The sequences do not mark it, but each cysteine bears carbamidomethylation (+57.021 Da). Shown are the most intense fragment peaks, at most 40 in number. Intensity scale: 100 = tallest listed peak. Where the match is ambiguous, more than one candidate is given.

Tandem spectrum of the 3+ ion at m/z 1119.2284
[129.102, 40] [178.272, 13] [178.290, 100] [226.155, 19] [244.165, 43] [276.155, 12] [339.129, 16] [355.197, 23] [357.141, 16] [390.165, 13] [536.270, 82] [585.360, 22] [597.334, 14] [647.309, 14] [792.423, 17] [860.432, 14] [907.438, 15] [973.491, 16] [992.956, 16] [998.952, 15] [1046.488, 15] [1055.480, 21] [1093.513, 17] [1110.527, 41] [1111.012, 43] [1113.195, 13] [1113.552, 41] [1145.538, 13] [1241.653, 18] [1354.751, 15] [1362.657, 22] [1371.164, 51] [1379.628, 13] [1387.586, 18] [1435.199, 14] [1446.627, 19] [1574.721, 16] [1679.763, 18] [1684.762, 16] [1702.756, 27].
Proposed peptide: QGSTLKPATNSTHYREDDIPKSSEDIIQPK [0.60]
Interpreted peaks:
[129.102, 40](y1-H2O+) [178.272, 13](?) [178.290, 100](?) [226.155, 19](y2-H2O+) [244.165, 43](y2+) [276.155, 12](?) [339.129, 16](?) [355.197, 23](y3-NH3+) [357.141, 16](b4-NH3+) [390.165, 13](?) [536.270, 82](?) [585.360, 22](?) [597.334, 14](b6-H2O+) [647.309, 14](?) [792.423, 17](?) [860.432, 14](?) [907.438, 15](?) [973.491, 16](?) [992.956, 16](b18-NH3++) [998.952, 15](?) [1046.488, 15](?) [1055.480, 21](?) [1093.513, 17](?) [1110.527, 41](?) [1111.012, 43](?) [1113.195, 13](prec-H2O+++) [1113.552, 41](prec-NH3+++) [1145.538, 13](?) [1241.653, 18](y11+) [1354.751, 15](y12+) [1362.657, 22](y24-NH3++) [1371.164, 51](y24++) [1379.628, 13](b25++) [1387.586, 18](?) [1435.199, 14](y25++) [1446.627, 19](?) [1574.721, 16](?) [1679.763, 18](?) [1684.762, 16](?) [1702.756, 27](?).

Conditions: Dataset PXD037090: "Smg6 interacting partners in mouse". Species sampled: Mus musculus. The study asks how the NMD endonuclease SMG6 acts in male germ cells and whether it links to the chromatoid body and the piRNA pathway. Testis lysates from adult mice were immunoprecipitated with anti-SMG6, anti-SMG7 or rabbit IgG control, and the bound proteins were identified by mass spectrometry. Sample conditions: material: chromatoid body from testis; genotype: control (Smg6 floxed, Ngn3-Cre negative); extract: DDX4 immunoprecipitation (chromatoid body isolation). The proteins underwent trypsin digestion. Which instrument and fragmentation? LTQ Orbitrap Elite and HCD.